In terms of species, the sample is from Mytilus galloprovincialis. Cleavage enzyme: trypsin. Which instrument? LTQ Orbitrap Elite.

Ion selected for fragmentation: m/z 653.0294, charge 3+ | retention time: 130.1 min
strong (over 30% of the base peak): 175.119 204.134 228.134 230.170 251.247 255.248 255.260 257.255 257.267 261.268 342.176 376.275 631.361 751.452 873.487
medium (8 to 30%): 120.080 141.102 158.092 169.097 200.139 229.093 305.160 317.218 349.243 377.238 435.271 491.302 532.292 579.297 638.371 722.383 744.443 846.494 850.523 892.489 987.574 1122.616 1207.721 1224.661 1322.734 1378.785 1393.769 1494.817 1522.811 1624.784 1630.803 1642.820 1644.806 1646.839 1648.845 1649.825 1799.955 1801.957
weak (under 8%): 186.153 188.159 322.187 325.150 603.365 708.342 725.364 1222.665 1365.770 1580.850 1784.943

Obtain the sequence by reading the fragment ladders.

The 3+ precursor at m/z 653.0294 corresponds to a neutral mass of 1956.066 Da.

y ladder, starting at 19.018 for water plus a proton, read from the C-terminus:
y1 175.119: +156.101 = R
y2 322.187: +147.068 = F
y3 435.271: +113.084 = L/I
y 722.383: +287.112 = a gap that fits T + W (order open)
y 892.489: +170.106 = a gap that fits A + V, or G + L/I (order open)
y 1378.785: +486.296 = a gap that fits E + K(+229.16) (order open)
y 1580.850: +202.065 = a gap that fits A + M, or D + S (order open)
From the end of the y ladder to the whole peptide (MH+): 376.22 = F with the terminal +229.16

b ladder, starting at 1.007 for a proton, read from the N-terminus:
b1 377.238: +376.231 = F with the terminal +229.16
b3 579.297: +202.059 = a gap that fits A + M, or D + S (order open)
b4 708.342: +129.045 = E
b6 1122.616: +414.274 = a gap that fits G + K(+229.16) (order open)
b8 1322.734: +200.118 = a gap that fits L/I + S, or T + V (order open)
b9 1393.769: +71.035 = A
b10 1522.811: +129.042 = E
Whole peptide (MH+, less water) minus the last b ion: 416.25 = an unresolved gap

Joining the ladders at b 708.342 and y 892.489: 357.25 = K(+229.16)
Joining the ladders at b 1122.616 and y 892.489: 57.02 = G
Joining the ladders at b 1122.616 and y 722.383: 113.08 = L/I
Joining the ladders at b 1322.734 and y 722.383: 87.04 = S

That gives (tmt)-F{202.059}EK(tmt)GLSAELFR; these steps do not settle the rest. Mass does not tell L from I, so L stands for either.

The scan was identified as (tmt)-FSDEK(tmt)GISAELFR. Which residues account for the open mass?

SD weighs 202.059, for the gap of 202.059.
The whole peptide comes to 1956.072 Da, against 1956.066 measured.

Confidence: 99%
Labelled peaks: 230.170 [tag ion], 175.119 [y1], 579.297 [b3], 120.080 [Imm-F], 1522.811 [b10], 1494.817 [a10], 435.271 [y3], 1322.734 [b8], 1122.616 [b6], 305.160 [y2-NH3], 892.489 [y8], 1378.785 [y10], 722.383 [y6], 349.243 [a1], 377.238 [b1], 158.092 [y1-NH3], 1393.769 [b9], 1365.770 [a9], 708.342 [b4], 1580.850 [y12], 322.187 [y2]